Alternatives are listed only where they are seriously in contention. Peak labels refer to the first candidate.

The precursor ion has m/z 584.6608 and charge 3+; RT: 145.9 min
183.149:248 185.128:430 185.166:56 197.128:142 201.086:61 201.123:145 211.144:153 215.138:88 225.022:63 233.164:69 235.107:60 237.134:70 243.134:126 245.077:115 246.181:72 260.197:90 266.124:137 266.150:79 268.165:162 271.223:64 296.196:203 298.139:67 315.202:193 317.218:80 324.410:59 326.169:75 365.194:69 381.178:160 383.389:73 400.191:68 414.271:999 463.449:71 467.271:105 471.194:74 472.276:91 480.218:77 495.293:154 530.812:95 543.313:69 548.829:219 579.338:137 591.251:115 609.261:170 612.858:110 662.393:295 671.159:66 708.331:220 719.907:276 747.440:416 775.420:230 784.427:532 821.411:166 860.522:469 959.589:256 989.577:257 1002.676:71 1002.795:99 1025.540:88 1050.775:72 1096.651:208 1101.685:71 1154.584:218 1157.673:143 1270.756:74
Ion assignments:
260.20 → y2 +LK
317.22 → y3 +G
414.27 → y4 +P
747.44 → y7 +YGL
860.52 → y8 +I
959.59 → y9 +V
1096.65 → y10 +H
548.83 → y10++
612.86 → y12++ +GA
662.39 → y13++ +V
719.91 → y14++ +D
784.43 → y15++ +E
185.13 → b2 +AL
775.42 → y15-H2O++
183.15 → internal LP-CO
211.14 → internal LP
215.14 → internal LE-CO
237.13 → internal HV
243.13 → internal LE
245.08 → internal ED
266.12 → internal GAH
268.17 → internal GLP
365.19 → internal VGAH
Assignment: ALEDVGAHVIYGLPGLK [99%]
Mods: none; Chemical formula: C81H130N20O23; Error: -0.7 ppm; Cleavages seen: 11 of 16; Protein match: Polyphosphate kinase 1 (ppk1, P58991); Measured neutral mass: 1750.961 Da

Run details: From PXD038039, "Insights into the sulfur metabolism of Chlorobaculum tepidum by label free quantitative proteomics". Species sampled: Chlorobaculum tepidum TLS. Sample details: material: whole cell lysate; time: 40 hours post incubation. Digestion enzyme: trypsin. Fragmentation mode: HCD.